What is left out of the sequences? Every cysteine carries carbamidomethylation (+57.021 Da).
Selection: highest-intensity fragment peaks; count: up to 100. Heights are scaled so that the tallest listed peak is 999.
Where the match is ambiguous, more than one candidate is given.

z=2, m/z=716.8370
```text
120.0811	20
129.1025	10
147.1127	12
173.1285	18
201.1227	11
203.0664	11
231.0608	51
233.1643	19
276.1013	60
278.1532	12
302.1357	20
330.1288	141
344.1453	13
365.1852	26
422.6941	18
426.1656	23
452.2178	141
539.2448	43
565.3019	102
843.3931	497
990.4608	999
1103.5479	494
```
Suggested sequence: DDVLFYN[+0.9840]ISSMK (firm)
Mods: deamidation on N7
Chemical formula: C64H97N13O22S
Calculated monoisotopic mass: 1431.6592 Da
Explained intensity: 94%
Bonds covered: 9 of 11
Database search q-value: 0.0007
Protein's organism: Homo sapiens
Precursor neutral mass: 1431.659 Da
Order not shown by the fragments: Y6-N7
Peak identities: 120.0811: imm(F); 129.1025: y1-H2O; 147.1127: y1; 173.1285: int. IS-CO; 201.1227: int. IS; 203.0664: a2; 231.0608: b2; 278.1532: y2; 302.1357: a3; 330.1288: b3; 365.1852: y3; 426.1656: int. FYN[+0.9840]; 452.2178: y4; 565.3019: y5; 843.3931: y7; 990.4608: y8; 1103.5479: y9

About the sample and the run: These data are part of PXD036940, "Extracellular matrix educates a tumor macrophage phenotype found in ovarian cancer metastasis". In terms of species, the sample is from Homo sapiens. The study asks whether the tumor extracellular matrix directly educates tumor-associated macrophage phenotypes in ovarian cancer omental metastasis. Patient metastatic tissues were decellularized, and their ECM composition was profiled by ECM-focused proteomics; these profiles were grouped into ECM composition groups and related to disease score and immune cell counts. Monocytes were then cultured on the decellularized tissues. The enzyme used for digestion was trypsin. Instrument: Q Exactive.